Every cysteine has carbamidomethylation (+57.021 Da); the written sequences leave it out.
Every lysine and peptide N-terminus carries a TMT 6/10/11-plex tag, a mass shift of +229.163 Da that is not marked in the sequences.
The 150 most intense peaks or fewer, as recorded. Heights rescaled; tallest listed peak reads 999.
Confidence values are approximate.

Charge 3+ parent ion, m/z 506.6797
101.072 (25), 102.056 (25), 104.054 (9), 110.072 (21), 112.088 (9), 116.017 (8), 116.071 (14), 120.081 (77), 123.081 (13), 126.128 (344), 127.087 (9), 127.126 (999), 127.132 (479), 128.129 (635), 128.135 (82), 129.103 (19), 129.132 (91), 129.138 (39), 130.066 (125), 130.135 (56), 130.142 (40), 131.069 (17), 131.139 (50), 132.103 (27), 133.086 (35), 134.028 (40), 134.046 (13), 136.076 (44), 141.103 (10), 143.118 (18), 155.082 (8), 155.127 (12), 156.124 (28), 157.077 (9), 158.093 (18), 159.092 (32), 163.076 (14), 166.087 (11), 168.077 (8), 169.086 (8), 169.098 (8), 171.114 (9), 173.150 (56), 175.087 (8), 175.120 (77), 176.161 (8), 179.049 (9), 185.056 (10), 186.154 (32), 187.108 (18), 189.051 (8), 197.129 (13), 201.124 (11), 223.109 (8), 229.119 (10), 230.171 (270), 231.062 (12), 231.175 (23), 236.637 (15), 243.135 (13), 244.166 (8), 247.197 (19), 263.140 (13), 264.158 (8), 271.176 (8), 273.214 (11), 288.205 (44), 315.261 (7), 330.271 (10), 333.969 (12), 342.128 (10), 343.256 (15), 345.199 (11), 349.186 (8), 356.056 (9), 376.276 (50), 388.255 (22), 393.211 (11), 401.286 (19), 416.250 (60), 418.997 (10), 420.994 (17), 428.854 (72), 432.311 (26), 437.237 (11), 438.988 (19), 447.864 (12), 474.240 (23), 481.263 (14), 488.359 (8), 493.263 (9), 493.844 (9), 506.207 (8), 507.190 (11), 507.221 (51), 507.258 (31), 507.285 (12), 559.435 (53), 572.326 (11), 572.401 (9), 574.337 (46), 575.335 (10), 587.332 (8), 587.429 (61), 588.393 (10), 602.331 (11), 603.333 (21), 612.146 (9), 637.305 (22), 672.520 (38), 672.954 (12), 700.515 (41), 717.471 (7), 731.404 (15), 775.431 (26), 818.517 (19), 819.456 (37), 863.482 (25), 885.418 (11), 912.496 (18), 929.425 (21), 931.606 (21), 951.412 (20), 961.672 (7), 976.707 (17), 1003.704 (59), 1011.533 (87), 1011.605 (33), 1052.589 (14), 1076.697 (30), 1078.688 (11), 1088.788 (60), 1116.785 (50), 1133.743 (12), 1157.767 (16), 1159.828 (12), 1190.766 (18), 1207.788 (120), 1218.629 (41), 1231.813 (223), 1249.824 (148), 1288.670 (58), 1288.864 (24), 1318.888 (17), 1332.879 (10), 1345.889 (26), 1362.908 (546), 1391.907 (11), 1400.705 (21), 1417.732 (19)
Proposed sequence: none found
Measured neutral mass: 1517.017 Da

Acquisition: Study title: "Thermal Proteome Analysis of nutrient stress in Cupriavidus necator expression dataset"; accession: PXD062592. Species: Cupriavidus necator H16. Sample details: strain: H16; material: cells. Proteolytic enzyme: trypsin. Which instrument? Q Exactive. These are deconvoluted peaks, so an ion of higher charge, the precursor included, can appear at its 1+ m/z.